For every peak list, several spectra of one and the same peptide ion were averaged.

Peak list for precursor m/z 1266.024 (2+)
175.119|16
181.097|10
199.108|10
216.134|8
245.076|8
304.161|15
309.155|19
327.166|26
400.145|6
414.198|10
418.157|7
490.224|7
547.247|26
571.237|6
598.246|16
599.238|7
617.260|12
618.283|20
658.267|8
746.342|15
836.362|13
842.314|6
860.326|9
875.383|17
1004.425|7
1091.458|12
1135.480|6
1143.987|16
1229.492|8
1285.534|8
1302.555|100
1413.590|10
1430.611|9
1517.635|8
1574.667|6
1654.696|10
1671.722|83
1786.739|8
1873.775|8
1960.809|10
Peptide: DEPTQSSDPGSQPNSEEQAGGEER
Match confidence: very high, 99%
Runners-up: none in contention
Protein: ATP-dependent Clp protease ATP-binding subunit ClpA (clpA, P0ABH9)
Position in protein: 145-168
Organism: Escherichia coli
Residues whose order the peaks leave open: D1-E2, P3-Q5, P13-N14, G21-E22
Fragment matches:
175.119 y1
181.097 internal PT-18
199.108 internal PT
245.076 b2
304.161 y2
309.155 internal PTQ-18
327.166 internal PTQ
414.198 internal PTQS
418.157 internal QSSD
490.224 y4
547.247 y5
571.237 b5
618.283 y6
658.267 b6
746.342 y7
836.362 y16^2
842.314 b8-18
860.326 b8
875.383 y8
1004.425 y9
1091.458 y10
1135.480 y22-17^2
1143.987 y22^2
1229.492 b12
1285.534 y12-17
1302.555 y12
1413.590 y13-17
1430.611 y13
1517.635 y14
1574.667 y15
1654.696 y16-17
1671.722 y16
1786.739 y17
1873.775 y18
1960.809 y19

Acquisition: Sampled organism(s): Escherichia coli. Fragmented by HCD.